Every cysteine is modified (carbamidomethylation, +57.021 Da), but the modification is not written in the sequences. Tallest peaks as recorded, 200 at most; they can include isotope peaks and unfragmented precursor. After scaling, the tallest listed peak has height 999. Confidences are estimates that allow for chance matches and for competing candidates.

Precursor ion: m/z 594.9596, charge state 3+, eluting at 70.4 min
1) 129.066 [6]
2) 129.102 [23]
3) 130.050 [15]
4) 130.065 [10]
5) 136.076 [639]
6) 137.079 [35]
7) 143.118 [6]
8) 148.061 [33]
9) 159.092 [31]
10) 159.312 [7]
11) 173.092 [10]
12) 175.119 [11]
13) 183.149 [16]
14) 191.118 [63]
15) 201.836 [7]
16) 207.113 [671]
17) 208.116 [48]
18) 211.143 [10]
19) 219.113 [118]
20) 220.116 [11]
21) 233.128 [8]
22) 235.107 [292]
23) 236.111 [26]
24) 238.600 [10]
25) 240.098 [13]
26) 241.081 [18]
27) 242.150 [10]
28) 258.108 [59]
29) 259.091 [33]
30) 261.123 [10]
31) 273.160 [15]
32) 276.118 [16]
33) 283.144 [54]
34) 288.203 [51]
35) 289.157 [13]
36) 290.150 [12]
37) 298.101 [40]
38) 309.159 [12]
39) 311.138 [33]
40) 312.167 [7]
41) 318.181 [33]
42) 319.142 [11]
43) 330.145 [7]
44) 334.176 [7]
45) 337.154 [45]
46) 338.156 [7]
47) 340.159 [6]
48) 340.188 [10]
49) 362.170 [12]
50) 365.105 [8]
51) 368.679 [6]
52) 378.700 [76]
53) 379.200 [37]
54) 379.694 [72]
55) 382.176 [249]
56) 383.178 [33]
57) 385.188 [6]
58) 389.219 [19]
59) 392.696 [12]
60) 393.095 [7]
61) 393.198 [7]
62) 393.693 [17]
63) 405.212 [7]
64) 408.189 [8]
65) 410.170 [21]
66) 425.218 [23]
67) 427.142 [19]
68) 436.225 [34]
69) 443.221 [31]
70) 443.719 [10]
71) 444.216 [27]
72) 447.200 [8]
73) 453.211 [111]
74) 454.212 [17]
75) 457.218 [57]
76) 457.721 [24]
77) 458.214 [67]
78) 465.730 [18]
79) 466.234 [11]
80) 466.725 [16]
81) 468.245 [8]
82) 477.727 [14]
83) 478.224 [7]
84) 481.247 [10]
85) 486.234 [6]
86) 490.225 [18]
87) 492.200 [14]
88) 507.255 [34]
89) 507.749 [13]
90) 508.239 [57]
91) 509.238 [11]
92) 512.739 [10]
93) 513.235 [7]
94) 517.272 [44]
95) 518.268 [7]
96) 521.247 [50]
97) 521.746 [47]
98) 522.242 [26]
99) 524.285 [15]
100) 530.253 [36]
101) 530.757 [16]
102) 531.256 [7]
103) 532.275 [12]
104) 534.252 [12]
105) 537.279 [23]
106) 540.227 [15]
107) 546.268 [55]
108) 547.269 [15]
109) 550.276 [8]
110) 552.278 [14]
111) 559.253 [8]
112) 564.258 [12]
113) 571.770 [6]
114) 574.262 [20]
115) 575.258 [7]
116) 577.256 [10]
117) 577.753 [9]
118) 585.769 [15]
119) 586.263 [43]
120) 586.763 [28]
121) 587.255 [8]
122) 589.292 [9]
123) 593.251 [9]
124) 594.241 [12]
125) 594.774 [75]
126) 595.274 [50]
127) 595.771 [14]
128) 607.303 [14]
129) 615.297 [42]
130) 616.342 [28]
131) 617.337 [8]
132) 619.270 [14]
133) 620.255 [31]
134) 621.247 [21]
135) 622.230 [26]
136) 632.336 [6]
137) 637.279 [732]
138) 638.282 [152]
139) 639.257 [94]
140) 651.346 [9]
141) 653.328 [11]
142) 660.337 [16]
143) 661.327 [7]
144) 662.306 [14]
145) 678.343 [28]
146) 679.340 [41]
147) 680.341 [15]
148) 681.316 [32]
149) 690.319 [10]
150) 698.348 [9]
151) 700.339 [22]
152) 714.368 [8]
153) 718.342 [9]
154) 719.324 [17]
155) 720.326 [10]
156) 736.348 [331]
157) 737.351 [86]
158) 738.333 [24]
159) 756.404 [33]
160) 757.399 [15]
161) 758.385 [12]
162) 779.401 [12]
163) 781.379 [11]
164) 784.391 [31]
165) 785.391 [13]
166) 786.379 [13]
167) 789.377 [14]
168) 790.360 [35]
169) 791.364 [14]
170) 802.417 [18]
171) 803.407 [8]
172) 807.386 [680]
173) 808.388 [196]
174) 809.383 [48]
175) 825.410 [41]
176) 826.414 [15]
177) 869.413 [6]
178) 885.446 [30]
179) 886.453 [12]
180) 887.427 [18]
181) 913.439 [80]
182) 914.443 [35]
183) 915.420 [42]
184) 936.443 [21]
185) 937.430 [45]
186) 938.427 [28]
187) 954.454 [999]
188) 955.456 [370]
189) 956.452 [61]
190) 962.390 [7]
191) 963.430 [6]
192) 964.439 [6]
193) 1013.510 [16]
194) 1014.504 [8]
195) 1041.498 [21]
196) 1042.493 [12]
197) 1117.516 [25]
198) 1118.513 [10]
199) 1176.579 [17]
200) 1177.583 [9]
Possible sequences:
1. EAFMKPYNWVNDLR [very likely, 90%]
PTMs: none; Formula: C82H119N21O22S; Theoretical neutral mass: 1781.8559 Da; Cleavages seen: 6 of 13; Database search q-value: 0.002; Source protein: Putative RagA protein (PBR_0001, D8DXH1); Organism: Segatella baroniae; Precursor neutral mass: 1781.857 Da; Residues the ladder does not order: E1-K5, P6-N8, N11-D12
Fragment annotation:
175.12,y1
288.20,y2
517.27,y4
616.34,y5
802.42,y6
1176.58,y9
330.15,b3-H2O
963.43,b8-H2O
575.26,b9-H2O^2
173.09,a2
136.08,imm(Y)
159.09,imm(W)
137.08,imm(Y) iso1
964.44,b8-H2O iso1
1177.58,y9 iso1

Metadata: Sample: Segatella baroniae B14. Prevotella bryantii B14 was grown anaerobically with or without monensin (ethanol vehicle control) and sampled over 72 h for label-free proteomics. The design compares monensin-treated and control cultures across time points, with triplicate cultures. Experimental condition: strain: B14; material: cells; medium: M2-B. Proteins were subjected to digestion with trypsin. Instrument used: Q Exactive HF. Fragmentation used: HCD.